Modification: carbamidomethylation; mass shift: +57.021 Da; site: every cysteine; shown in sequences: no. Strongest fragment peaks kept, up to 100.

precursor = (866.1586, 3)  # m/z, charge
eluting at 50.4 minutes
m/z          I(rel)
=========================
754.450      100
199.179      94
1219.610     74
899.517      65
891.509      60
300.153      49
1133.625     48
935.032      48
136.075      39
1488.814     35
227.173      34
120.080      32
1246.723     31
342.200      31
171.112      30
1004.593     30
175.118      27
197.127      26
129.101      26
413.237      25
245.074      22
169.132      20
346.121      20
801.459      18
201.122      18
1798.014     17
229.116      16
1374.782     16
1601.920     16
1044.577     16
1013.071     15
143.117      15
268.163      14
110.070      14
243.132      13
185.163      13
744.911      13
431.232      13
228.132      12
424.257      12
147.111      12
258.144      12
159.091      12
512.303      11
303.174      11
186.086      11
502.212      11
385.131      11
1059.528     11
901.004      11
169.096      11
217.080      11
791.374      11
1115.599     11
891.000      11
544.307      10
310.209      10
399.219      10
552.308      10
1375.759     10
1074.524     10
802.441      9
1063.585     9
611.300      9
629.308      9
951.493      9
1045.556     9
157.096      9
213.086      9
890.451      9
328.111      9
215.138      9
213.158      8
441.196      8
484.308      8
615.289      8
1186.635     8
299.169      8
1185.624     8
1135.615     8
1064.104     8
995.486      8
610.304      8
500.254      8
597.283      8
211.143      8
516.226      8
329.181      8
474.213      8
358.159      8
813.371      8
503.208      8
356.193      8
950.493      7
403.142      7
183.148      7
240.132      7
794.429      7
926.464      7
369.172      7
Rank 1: LIDETGVAPVINQIELHPLLQQR (high)
Modifications: none
Elemental formula: C116H194N32O35
Calculated monoisotopic mass: 2595.4384 Da
Mass error: +6.0 ppm
Explained intensity: 66%
Backbone bonds with an ion: 18 of 22
Stretches of unproven order: P9-V10, P18-L20
Peak annotations: 175.118 y1 | 303.174 y2 | 431.232 y3 | 754.450 y6 | 891.509 y7 | 1004.593 y8 | 1133.625 y9 | 1246.723 y10 | 1374.782 y11 | 1488.814 y12 | 744.911 y12^2+ | 1601.920 y13 | 801.459 y13^2+ | 1798.014 y15 | 899.517 y15^2+ | 935.032 y16^2+ | 1013.071 y18^2+ | 1063.585 y19^2+ | 1185.624 y21^2+ | 227.173 b2 | 342.200 b3 | 629.308 b6 | 891.000 y15-NH3^2+ | 611.300 b6-H2O | 199.179 a2 | 129.101 int. GV-CO | 143.117 int. VA-CO | 157.096 int. GV | 169.096 int. AP | 169.132 int. PV-CO | 171.112 int. VA | 183.148 int. PL-CO | 185.163 int. VI-CO | 197.127 int. PV | 201.122 int. ID-CO | 211.143 int. PL | 213.158 int. VI | 215.138 int. IE-CO | 217.080 int. DE-CO | 228.132 int. IN | 229.116 int. ID | 240.132 int. TGV-H2O | 243.132 int. IE | 245.074 int. DE | 258.144 int. TGV | 268.163 int. VAP | 310.209 int. PVI | 328.111 int. DET-H2O | 329.181 int. TGVA | 346.121 int. DET | 358.159 int. IDE | 403.142 int. DETG | 552.308 int. PVINQ | 110.070 immonium H

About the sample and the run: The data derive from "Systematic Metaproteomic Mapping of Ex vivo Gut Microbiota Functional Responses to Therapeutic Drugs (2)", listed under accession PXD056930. Conditions of this sample: organism: human gut metagenome; material: feces (ex vivo cultured gut microbiota). The digest was prepared with trypsin. The peptide ions were fragmented by HCD; the mass spectrometer was Orbitrap Exploris 480.